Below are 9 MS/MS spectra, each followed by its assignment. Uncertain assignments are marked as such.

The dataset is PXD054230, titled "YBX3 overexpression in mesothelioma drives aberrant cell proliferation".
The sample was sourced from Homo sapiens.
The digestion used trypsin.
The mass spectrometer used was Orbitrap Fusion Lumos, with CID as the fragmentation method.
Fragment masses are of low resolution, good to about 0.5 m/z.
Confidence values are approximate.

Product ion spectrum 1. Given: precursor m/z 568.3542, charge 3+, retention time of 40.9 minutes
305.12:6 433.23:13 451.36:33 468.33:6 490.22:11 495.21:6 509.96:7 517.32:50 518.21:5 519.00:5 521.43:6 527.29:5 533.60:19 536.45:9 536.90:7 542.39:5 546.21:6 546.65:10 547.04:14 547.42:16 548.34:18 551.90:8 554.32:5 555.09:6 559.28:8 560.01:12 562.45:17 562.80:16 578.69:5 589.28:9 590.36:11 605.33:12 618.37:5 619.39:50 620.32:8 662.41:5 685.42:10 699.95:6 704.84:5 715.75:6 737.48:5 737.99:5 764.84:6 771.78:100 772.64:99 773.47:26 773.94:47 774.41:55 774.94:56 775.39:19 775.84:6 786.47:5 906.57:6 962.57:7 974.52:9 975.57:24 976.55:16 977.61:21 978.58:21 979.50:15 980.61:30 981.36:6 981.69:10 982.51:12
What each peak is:
451.36,y1 +K(+304.21)
547.42,b2 +(+304.21)-EL
548.34,b4^2 +K(+304.21)D
433.23,y1-H2O
962.57,b3-NH3
589.28,b5-H2O^2
490.22,y2-H2O or b3^2
562.45,precursor-H2O^3
Candidate peptides:
  (+304.21)-ELK(+304.21)DTGK(+304.21)	80%

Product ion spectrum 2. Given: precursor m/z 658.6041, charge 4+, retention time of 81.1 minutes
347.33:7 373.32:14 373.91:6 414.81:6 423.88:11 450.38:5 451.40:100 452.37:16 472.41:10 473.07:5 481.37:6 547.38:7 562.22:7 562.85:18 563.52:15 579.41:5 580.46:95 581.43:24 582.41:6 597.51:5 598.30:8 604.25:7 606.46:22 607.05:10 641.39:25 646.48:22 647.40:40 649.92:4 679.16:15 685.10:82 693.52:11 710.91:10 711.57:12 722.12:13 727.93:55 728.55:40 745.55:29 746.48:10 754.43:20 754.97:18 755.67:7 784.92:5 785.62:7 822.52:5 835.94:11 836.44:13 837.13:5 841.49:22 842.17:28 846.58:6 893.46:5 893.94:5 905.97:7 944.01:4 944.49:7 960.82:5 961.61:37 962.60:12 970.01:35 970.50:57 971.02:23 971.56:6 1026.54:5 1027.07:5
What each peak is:
451.40,y1 +K(+304.21)
580.46,y2 +E
693.52,y3 +L
347.33,y3^2
822.52,y4 +E
710.91,y9^2
754.43,y10^2 +S
835.94,y11^2 +Y
893.46,y12^2 +D
944.01,y13^2 +T
547.38,b2 +(+304.21)-EI
646.48,b3 +V
745.55,b4 +V
373.32,b4^2
846.58,b5 +T
961.61,b6 +D
606.46,b8^2 +YS
727.93,b10^2 +DQ
784.92,b11^2 +N
841.49,b12^2 +L
970.01,b14^2 +QE
452.37,y1 M+1
581.43,y2 M+1
746.48,b4 M+1
962.60,b6 M+1
Candidate peptides:
  (+304.21)-EIVVTDYSDQNLQELEK(+304.21)	99%
Formula: C103[13C]14H189N23[15N]4O40
Calculated mass: 2630.3936 Da
From protein: Nicotinamide N-methyltransferase (NNMT, P40261)

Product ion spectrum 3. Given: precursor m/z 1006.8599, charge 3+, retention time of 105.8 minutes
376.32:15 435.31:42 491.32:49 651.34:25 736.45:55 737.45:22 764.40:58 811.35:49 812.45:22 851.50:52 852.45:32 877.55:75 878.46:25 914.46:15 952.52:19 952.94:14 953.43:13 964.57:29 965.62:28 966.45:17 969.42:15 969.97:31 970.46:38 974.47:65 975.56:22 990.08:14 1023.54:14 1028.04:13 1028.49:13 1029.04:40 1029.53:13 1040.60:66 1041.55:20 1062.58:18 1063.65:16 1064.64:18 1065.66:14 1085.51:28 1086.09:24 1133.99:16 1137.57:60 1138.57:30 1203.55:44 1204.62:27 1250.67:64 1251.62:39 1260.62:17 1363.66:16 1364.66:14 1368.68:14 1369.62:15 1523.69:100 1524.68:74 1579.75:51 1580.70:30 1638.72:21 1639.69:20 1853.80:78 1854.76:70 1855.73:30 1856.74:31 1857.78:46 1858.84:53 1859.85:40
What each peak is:
736.45,y4
851.50,y5 +D
964.57,y6 +L
376.32,b1 +(+304.21)-A
952.52,b6
1023.54,b7 +A
1028.49,b17^2
1260.62,y9-NH3
969.42,b16-H2O^2
737.45,y4 M+1
852.45,y5 M+1
Candidate peptides:
  (+304.21)-ALFC(+57.02)GVAC(+57.02)ALDSDGTLVLDPTSK(+304.21)	90%
Formula: C119[13C]14H218N28[15N]4O42S2
Calculated mass: 3017.5699 Da
From protein: Exosome complex component RRP46 (EXOSC5, Q9NQT4)

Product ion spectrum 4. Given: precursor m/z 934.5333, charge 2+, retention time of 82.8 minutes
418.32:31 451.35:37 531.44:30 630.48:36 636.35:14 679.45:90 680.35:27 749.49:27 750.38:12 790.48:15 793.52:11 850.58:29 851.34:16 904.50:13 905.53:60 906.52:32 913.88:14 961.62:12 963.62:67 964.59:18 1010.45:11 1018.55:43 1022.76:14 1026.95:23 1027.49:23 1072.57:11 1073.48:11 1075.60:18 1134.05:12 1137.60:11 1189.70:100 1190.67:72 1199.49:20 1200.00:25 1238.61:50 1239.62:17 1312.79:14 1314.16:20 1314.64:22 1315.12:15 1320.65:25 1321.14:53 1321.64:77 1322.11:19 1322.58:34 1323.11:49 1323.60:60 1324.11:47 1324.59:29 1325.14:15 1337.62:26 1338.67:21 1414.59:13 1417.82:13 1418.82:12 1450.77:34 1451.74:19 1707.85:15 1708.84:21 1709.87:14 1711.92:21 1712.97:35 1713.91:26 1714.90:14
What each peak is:
451.35,y1 +K(+304.21)
679.45,y3 +PM
793.52,y4 +N
850.58,y5 +G
963.62,y6 +L
1238.61,y8 +C(+57.02)D
1337.62,y9 +V
1450.77,y10 +L
418.32,b1 +(+304.21)-L
531.44,b2 +L
630.48,b3 +V
790.48,b4 +C(+57.02)
905.53,b5 +D
1018.55,b6 +L
1075.60,b7 +G
1189.70,b8 +N
1417.82,b10 +PM
1320.65,y9-NH3
680.35,y3 M+1
906.52,b5 M+1
964.59,y6 M+1
1190.67,b8 M+1
1239.62,y8 M+1
1338.67,y9 M+1
1418.82,b10 M+1
1451.74,y10 M+1
Candidate peptides:
  (+304.21)-LLVC(+57.02)DLGNPMK(+304.21)	99%
Formula: C70[13C]14H144N16[15N]4O22S2
Calculated mass: 1867.0557 Da
From protein: Integrin alpha-5 (ITGA5, P08648)

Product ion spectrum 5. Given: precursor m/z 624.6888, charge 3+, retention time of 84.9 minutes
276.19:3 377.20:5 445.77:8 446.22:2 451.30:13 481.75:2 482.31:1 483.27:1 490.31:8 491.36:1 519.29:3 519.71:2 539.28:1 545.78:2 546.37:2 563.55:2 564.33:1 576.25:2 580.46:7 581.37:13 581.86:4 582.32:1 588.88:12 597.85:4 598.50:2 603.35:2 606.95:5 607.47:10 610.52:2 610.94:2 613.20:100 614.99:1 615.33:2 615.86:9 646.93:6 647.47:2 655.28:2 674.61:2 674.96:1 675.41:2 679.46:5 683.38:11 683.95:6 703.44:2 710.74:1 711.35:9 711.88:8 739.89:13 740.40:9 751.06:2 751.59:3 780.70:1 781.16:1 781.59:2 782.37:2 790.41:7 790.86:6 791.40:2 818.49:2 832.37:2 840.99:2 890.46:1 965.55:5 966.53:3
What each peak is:
451.30,y1 +K(+304.21)
580.46,y2 +E
711.35,y3 +M
576.25,b3 +(+304.21)-ASL
581.37,b8^2
646.93,b9^2 +M
739.89,y10-H2O^2
Candidate peptides:
  (+304.21)-ASLSLWQAMEK(+304.21)	90%
Formula: C72[13C]14H140N16[15N]4O23S
Calculated mass: 1871.0472 Da
From protein: Epiplakin (EPPK1, P58107)

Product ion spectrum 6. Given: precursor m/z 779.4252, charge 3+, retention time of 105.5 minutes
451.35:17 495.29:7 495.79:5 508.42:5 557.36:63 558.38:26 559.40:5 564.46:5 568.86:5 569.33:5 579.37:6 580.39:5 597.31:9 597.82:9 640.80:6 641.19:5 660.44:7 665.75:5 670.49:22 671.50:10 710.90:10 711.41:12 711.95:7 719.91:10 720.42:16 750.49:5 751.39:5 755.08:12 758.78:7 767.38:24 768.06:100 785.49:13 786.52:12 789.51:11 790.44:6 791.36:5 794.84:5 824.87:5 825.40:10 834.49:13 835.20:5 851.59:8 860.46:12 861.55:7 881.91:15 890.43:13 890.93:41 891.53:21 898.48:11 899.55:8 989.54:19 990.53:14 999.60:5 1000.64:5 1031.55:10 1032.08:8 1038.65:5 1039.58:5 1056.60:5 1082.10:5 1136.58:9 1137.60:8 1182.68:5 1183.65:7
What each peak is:
557.36,y5
670.49,y6 +L
785.49,y7 +D
898.48,y8 +L
999.60,y9 +T
1056.60,y10 +G
789.51,b4
860.46,b5 +A
989.54,b6 +E
1136.58,b7 +F
719.91,b11^2
890.93,b14^2 +LDL
1031.55,b17^2 +PAL
1038.65,y10-H2O
1182.68,y12-H2O
1183.65,y12-NH3
710.90,b11-H2O^2
767.38,y7-H2O or b12-H2O^2
558.38,y5 M+1
671.50,y6 M+1
790.44,b4 M+1
861.55,b5 M+1
899.55,y8 M+1
990.53,b6 M+1
1137.60,b7 M+1
Candidate peptides:
  (+304.21)-EELLAEFGSGTLDLPALTR	99%
Formula: C98[13C]7H171N23[15N]2O34
Calculated mass: 2335.2596 Da
From protein: Epiplakin (EPPK1, P58107)

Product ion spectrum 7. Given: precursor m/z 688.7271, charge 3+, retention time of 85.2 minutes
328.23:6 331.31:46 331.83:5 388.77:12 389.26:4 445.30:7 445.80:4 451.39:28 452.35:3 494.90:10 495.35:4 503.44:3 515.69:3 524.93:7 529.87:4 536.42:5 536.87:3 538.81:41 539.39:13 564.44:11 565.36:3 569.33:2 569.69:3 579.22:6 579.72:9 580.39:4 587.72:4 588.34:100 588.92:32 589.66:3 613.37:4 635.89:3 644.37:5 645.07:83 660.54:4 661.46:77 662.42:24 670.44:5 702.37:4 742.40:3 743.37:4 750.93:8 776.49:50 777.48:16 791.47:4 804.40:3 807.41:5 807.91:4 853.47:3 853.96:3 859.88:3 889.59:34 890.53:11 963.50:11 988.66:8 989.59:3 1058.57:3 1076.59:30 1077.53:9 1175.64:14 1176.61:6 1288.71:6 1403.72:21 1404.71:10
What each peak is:
451.39,y1 +K(+304.21)
564.44,y2 +L
661.46,y3 +P
331.31,y3^2
776.49,y4 +D
388.77,y4^2
889.59,y5 +L
445.30,y5^2
988.66,y6 +V
494.90,y6^2
579.72,y8^2 +GI
791.47,b4
1058.57,b7-NH3
452.35,y1 M+1
565.36,y2 M+1
777.48,y4 M+1
890.53,y5 M+1
989.59,y6 M+1
Candidate peptides:
  (+304.21)-EVEENGIVLDPLK(+304.21) at M+1	90%
Formula: C80[13C]14H157N17[15N]4O29
Calculated mass: 2062.1807 Da

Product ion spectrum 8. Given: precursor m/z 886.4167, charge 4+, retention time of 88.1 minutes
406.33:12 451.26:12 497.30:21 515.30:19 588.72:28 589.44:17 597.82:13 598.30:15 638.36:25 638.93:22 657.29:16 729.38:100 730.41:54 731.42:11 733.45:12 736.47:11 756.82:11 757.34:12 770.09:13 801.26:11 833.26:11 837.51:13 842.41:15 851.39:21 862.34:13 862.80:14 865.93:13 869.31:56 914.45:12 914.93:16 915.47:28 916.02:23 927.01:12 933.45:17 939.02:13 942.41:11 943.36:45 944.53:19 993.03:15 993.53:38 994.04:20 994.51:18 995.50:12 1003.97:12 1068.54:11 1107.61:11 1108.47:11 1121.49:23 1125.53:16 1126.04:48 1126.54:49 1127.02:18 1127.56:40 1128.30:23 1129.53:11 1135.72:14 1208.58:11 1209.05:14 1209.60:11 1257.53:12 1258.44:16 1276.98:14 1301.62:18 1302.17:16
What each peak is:
729.38,y6
842.41,y7 +L
943.36,y8 +T
801.26,y14^2
1003.97,y18^2
1125.53,y20^2 +DE
406.33,b1 +(+304.21)-T
733.45,b4 +PDD
993.53,b6 +FL
1107.61,b7 +N
862.34,b5-H2O
730.41,y6 M+1
944.53,y8 M+1
Candidate peptides:
  (+304.21)-TPDDFLNSVDEMDTGDTINQSTLPSQQNR	90%
Formula: C140[13C]7H233N39[15N]2O58S
Calculated mass: 3541.6439 Da
From protein: Transcriptional coactivator YAP1 (YAP1, P46937)

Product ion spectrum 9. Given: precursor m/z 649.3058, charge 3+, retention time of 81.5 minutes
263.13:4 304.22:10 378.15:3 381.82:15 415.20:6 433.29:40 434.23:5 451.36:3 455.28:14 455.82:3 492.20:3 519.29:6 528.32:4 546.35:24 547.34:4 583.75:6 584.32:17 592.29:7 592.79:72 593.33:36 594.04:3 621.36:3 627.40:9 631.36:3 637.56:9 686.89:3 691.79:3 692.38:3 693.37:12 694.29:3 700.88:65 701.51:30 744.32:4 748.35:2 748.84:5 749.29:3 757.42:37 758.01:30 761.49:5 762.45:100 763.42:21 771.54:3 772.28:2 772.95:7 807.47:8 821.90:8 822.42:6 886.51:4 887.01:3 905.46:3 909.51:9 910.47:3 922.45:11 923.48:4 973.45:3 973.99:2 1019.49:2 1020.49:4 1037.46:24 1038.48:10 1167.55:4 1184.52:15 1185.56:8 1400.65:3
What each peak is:
304.22,y2 +ER
433.29,y3 +E
546.35,y4 +I
693.37,y5 +F
807.47,y6 +N
922.45,y7 +D
1037.46,y8 +D
519.29,y8^2
1184.52,y9 +F
592.79,y9^2
592.29,b3 +(+304.21)-GDD
762.45,b5 +GI
381.82,b5^2
909.51,b6 +F
455.28,b6^2
627.40,b9^2 +DDN
1400.65,b10 +F
700.88,b10^2
757.42,b11^2 +I
821.90,b12^2 +E
886.51,b13^2 +E
415.20,y3-H2O
528.32,y4-H2O
905.46,y7-NH3
1019.49,y8-H2O
1020.49,y8-NH3
1167.55,y9-NH3
583.75,y9-H2O^2
631.36,b4-H2O
748.35,b11-H2O^2
621.36,a4
434.23,y3 M+1
547.34,y4 M+1
694.29,y5 M+1
763.42,b5 M+1
910.47,b6 M+1
923.48,y7 M+1
1038.48,y8 M+1
1185.56,y9 M+1
Candidate peptides:
  (+304.21)-GDDGIFDDNFIEER	99%
Formula: C78[13C]7H125N19[15N]2O31
Calculated mass: 1944.9026 Da
From protein: Sorting nexin-3 (SNX3, O60493)